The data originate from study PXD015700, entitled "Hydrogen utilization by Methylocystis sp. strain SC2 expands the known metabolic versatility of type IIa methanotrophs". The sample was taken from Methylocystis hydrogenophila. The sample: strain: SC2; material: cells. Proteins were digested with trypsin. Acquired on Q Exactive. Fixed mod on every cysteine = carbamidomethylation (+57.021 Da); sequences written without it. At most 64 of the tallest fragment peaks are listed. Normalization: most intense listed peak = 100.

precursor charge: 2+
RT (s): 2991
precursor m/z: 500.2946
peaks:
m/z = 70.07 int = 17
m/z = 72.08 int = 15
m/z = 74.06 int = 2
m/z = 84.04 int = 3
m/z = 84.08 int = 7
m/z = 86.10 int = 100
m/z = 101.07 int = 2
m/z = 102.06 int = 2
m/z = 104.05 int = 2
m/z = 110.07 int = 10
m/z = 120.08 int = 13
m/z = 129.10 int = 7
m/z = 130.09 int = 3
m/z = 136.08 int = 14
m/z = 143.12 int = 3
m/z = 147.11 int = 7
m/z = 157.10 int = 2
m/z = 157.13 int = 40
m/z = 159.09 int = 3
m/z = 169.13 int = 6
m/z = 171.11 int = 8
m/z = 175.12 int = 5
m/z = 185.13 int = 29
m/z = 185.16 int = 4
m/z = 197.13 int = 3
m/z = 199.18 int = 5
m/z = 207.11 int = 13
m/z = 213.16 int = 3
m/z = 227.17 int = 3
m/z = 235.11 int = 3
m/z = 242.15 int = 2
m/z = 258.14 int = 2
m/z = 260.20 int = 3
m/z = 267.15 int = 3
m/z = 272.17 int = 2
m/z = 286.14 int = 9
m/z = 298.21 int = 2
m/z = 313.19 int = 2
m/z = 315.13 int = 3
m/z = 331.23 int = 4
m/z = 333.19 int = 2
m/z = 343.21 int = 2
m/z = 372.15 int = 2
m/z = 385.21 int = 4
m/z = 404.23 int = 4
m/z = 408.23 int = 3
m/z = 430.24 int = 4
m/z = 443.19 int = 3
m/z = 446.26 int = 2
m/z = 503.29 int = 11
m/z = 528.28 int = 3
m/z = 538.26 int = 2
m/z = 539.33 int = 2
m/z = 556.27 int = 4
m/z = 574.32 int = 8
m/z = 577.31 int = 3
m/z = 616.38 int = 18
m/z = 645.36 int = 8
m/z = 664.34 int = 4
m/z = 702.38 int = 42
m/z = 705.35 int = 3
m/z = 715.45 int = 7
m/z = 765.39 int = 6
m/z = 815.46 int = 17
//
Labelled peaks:
86.10	L/I immonium
702.38	y8
157.13	a2
185.13	b2
815.46	y9
645.36	y7
574.32	y6
171.11	internal-IG
84.08	K-NH3 immonium
129.10	y1-H2O
147.11	y1
199.18	internal-LI-CO
331.23	y3
130.09	y1-NH3
143.12	internal-IG-CO
315.13	internal-AGAD
227.17	internal-LI
260.20	y2
408.23	y9^2
446.26	y4
242.15	internal-IGA
298.21	b3
Interpretation: ALIGAGADAIK (confidence 99%)
Modifications: none | Chemical formula: C44H78N12O14 | Calculated monoisotopic mass: 998.5760 Da | Precursor mass error: -1.4 ppm | Share of listed intensity explained: 58% | Protein: Inosine-5'-monophosphate dehydrogenase (guaB, A0A3G8M4B4) | Residues: 292-302 | Residues whose order the peaks leave open: A1-L2, G6-A7